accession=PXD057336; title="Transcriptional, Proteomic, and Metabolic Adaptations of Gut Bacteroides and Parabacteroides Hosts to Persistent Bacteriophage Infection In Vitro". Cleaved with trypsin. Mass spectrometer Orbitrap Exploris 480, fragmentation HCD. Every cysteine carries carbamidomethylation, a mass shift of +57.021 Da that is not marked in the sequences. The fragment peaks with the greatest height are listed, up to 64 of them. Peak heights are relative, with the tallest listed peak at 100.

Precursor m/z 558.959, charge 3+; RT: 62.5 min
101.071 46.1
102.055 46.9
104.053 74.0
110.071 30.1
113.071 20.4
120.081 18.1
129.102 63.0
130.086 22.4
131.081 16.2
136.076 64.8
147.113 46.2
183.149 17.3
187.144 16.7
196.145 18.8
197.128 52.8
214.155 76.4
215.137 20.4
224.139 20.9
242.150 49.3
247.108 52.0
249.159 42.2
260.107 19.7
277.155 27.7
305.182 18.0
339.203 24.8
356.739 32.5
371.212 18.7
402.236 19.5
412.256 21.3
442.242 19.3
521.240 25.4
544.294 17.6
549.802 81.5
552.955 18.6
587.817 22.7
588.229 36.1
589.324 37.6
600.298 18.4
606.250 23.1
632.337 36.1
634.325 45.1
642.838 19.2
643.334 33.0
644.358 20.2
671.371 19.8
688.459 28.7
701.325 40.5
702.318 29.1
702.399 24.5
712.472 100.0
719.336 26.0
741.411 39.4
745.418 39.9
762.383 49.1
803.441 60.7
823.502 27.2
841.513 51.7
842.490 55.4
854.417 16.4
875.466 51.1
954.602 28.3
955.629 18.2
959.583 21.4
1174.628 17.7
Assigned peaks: y1 147.11, y3 305.18, y4 442.24, y6 702.40, y7 803.44, y11++ 544.29, y12 1174.63, y12++ 587.82, b2 242.15, b7 702.32, y1-H2O 129.10, y1-NH3 130.09, y13-H2O++ 642.84, y13-NH3++ 643.33, b2-H2O 224.14, b9-H2O 854.42, a1 101.07, a2 214.16, precursor-H2O+++ 552.96, M immonium 104.05, H immonium 110.07, F immonium 120.08
Putative peptide: QLMQSGGGLTIFHGTK (0.99)
Mods: none | Molecular formula: C73H119N21O22S | Theoretical neutral mass: 1673.8559 Da | Explained intensity: 34% | Measured neutral mass: 1673.855 Da | Order taken from the database: Q1-L2, M3-Q4, G8-L9, I11-F12, G14-T15
Further peaks fit a co-eluting peptide: QYEANIIEPLQVKK, 3+, precursor 558.31. Ions: b5 606.25, y6 712.47, b6 719.34, y7 841.51, y8 954.60